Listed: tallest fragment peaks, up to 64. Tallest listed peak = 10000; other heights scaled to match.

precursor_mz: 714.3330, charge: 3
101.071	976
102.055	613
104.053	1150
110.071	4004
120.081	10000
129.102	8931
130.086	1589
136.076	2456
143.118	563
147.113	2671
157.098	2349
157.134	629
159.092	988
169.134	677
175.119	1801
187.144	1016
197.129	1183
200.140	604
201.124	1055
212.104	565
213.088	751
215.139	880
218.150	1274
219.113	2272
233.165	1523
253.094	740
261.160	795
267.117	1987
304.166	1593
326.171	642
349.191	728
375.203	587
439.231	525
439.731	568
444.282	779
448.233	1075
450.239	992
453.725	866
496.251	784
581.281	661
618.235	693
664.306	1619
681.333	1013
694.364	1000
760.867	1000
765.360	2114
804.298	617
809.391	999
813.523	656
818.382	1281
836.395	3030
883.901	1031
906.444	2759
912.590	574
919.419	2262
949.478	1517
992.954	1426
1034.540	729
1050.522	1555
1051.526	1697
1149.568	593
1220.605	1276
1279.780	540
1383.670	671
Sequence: (+43.01)-LFAMDHYADKPDLMTMAK
Certainty: 90%
Could also be: -
Modifications: carbamylation on the N-terminus; Formula: C94H145N23O28S3; Precursor mass error: -0.9 ppm; Explained intensity: 64%; Cleavages seen: 17 of 17; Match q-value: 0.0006; Measured neutral mass: 2139.977 Da; Order taken from the database: none
Interpreted peaks:
y(1)	147.113
y(2)	218.150
y(3)	349.191
y(4)	450.239
y(5)	581.281
y(6)	694.364
y(7)	809.391
y(8)	906.444
y(8)++	453.725
y(9)	1034.540
y(10)	1149.568
y(11)	1220.605
y(12)	1383.670
y(13)++	760.867
y(14)++	818.382
y(15)++	883.901
y(16)++	919.419
y(17)++	992.954
b(1)	157.098
b(2)	304.166
b(3)	375.203
y(1)-NH3	130.086
y(2)-H2O	200.140
y(2)-NH3	201.124
a(1)	129.102
internal PD	213.088
internal FA	219.113
internal DH	253.094
internal PDL	326.171
immonium M	104.053
immonium H	110.071
immonium F	120.081
immonium Y	136.076

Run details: The proteins underwent trypsin digestion. The method of fragmentation was HCD.